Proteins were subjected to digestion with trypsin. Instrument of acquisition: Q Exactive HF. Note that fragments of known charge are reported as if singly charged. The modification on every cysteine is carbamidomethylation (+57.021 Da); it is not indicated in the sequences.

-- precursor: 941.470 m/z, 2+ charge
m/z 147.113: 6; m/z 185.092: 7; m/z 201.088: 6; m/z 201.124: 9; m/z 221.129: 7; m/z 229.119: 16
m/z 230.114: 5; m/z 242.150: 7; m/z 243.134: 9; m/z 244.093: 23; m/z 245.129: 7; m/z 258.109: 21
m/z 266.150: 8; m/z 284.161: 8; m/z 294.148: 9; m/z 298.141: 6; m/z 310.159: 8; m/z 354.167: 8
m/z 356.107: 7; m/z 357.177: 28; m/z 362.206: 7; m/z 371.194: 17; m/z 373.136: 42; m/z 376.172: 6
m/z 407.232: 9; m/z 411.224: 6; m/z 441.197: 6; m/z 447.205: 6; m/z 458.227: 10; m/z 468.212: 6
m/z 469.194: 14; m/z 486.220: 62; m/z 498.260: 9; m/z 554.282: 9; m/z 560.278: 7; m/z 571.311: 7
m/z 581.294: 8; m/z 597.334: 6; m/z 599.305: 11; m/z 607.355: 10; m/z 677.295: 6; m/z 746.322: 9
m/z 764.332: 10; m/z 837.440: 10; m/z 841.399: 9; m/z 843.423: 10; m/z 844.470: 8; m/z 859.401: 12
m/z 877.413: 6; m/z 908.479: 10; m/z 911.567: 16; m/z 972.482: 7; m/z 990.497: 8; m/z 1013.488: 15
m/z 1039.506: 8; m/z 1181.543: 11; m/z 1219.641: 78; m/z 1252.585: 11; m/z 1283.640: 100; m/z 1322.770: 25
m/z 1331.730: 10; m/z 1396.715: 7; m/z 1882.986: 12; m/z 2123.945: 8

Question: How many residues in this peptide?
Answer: The peptide has 16 residues.

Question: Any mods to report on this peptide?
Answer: Yes. To be listed: oxidation on M15.

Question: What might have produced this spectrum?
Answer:
1) IDQELPFMATESILM(ox)K, probability 0.99

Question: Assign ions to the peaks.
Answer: y1 (147.113) | y2 (294.148) | y3 (407.232) | y5 (607.355) | y7 (837.440) | y8 (908.479) | y9 (1039.506) | y11 (1283.640) | y12 (1396.715) | b2 (229.119) | b3 (357.177) | b4 (486.220) | b5 (599.305) | b7 (843.423) | y11-CH4SO (1219.641) | b4-H2O (468.212) | b4-NH3 (469.194) | b5-H2O (581.294) | a2 (201.124) | a4 (458.227) | a5 (571.311) | int QEL (371.194) | int DQE (373.136) | int PFM (376.172) | int PFMA (447.205) | int PFMATE (677.295)

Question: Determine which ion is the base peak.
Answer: The peak at m/z 1283.640 is the ion y11, which here means the last 11 residues (PFMATESILMK), charge 1+.